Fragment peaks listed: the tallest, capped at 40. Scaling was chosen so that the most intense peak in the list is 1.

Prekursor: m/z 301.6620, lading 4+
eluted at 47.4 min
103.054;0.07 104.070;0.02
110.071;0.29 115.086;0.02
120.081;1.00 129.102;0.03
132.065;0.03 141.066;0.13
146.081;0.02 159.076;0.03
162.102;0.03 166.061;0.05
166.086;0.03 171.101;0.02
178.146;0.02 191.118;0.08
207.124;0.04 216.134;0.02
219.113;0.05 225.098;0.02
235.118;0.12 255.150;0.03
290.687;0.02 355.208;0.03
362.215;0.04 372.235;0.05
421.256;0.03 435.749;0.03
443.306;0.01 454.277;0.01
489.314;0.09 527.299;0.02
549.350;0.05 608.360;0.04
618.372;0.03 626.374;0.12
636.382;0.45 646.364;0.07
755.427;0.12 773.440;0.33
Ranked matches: {"FADPHSKRVF": "high, 99%"}
PTMs: none
Formula: C56H82N16O14
Precursor mass error: -0.6 ppm
Intensity explained: 74%
Cleavages seen: 7 of 9
Neutral mass: 1202.619 Da
Stretches of unproven order: F1-A2, R8-V9
Fragment annotation:
* 110.071 = Imm-H
* 120.081 = Imm-F
* 166.086 = y1
* 191.118 = a2
* 207.124 = PH-CO internal
* 216.134 = SK internal
* 219.113 = b2
* 225.098 = HS internal
* 235.118 = PH internal
* 372.235 = SKR internal
* 421.256 = y3
* 435.749 = y7 2+
* 549.350 = y4
* 618.372 = y5-H2O
* 636.382 = y5
* 755.427 = y6-H2O
* 773.440 = y6

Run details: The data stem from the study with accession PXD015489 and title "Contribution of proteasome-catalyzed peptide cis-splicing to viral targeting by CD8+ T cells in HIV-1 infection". Biological source: Homo sapiens. Conditions of this sample: strain: CD4.221 HLA-C*03:03 transfectant; material: B cell line cells; treatment: HIV-1 NL4-3 infection; extract: HLA class I-bound peptides (W6/32 immunoprecipitation). No protease step here; the peptides were measured undigested. The mass spectrometer was Orbitrap Fusion Lumos.